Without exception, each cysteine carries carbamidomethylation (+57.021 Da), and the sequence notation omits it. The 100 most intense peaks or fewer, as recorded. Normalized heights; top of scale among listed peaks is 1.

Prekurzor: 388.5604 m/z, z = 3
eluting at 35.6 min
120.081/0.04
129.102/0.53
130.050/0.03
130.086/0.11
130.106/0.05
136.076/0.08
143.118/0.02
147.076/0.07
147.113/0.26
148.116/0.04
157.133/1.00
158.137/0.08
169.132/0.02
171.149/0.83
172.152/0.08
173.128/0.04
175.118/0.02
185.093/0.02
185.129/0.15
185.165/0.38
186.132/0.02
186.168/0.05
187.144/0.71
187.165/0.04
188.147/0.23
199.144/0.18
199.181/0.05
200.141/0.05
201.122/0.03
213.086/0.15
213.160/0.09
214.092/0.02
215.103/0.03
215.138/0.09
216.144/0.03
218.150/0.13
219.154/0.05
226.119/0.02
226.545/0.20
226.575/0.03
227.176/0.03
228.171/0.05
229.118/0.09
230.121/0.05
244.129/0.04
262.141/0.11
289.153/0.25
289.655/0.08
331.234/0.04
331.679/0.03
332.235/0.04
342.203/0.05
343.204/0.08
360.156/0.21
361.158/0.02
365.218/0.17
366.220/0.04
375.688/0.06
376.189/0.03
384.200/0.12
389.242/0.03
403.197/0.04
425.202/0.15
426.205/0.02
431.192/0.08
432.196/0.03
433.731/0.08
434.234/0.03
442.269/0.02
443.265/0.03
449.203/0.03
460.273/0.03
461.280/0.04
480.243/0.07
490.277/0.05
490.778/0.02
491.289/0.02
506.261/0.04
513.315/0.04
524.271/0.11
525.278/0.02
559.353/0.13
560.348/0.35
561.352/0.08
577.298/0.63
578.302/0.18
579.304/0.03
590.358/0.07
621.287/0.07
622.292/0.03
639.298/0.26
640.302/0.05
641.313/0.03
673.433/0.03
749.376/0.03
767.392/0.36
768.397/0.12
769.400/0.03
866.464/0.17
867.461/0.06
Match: AIIVKDVYDK
Confidence: 99%
PTMs: none | Molecular formula: C54H90N12O16 | Monoisotopic mass: 1162.6598 Da | Error: -0.3 ppm | Explained intensity: 39% | From protein: L-glutamate gamma-semialdehyde dehydrogenase (Ferpe_1995, H9UEV0) | Residues: 334-343 | Organism: Fervidobacterium pennivorans | Observed mass: 1162.659 Da
Assignments:
ion	m/z
y1-H2O	129.102
y1-NH3	130.086
y1-H2O isotope	130.106
imm. Y	136.076
y1	147.113
y1 isotope	148.116
a2	157.133
a2 isotope	158.137
b2	185.129
b2 isotope	186.132
y2-H2O	244.129
y2	262.141
y6-NH3^2+	375.688
y6-NH3^2+ isotope	376.189
y6^2+	384.200
y3	425.202
y3 isotope	426.205
y7^2+	433.731
y7^2+ isotope	434.234
int VKDV	442.269
y8^2+	490.277
y8^2+ isotope	490.778
y4-H2O	506.261
y4	524.271
y4 isotope	525.278
y5-H2O	621.287
y5-H2O isotope	622.292
y5	639.298
y5 isotope	640.302
y6-H2O	749.376
y6	767.392
y6 isotope	768.397
y6 2nd isotope	769.400
y7	866.464
y7 isotope	867.461

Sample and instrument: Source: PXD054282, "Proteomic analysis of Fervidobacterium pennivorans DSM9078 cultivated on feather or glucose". The sample was sourced from Fervidobacterium pennivorans DSM 9078. Sample details: strain: DSM 9078; genome: CP003260. Digestion of the proteins employed trypsin. The data come from Orbitrap Exploris 480.